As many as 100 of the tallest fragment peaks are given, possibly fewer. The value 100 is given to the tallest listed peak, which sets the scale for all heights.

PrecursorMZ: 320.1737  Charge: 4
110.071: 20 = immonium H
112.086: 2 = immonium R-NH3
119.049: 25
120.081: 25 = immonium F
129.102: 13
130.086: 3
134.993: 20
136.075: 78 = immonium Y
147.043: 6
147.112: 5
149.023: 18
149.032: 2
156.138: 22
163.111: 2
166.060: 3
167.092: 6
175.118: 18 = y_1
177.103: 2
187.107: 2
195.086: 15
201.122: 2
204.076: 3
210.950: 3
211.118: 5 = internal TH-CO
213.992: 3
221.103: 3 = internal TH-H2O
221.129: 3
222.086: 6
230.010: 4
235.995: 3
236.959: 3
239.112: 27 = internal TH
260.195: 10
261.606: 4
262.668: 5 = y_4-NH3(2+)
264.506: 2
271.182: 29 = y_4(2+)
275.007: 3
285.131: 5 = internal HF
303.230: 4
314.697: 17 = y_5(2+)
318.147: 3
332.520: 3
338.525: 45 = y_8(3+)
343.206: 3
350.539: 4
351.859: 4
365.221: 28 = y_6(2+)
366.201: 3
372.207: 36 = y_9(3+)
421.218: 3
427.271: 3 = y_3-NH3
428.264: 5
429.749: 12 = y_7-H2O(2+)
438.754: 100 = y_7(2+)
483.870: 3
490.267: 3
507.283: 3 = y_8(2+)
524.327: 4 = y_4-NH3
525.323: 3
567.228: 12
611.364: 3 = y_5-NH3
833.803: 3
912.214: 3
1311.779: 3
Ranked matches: {"YTHFTSPIRR": 0.99}
Modifications: none | Calculated mass: 1276.6677 Da | Mass error: -1.5 ppm | Measured neutral mass: 1276.666 Da

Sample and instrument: Derived from Homo sapiens. Digestion was done with trypsin. Ions fragmented via HCD.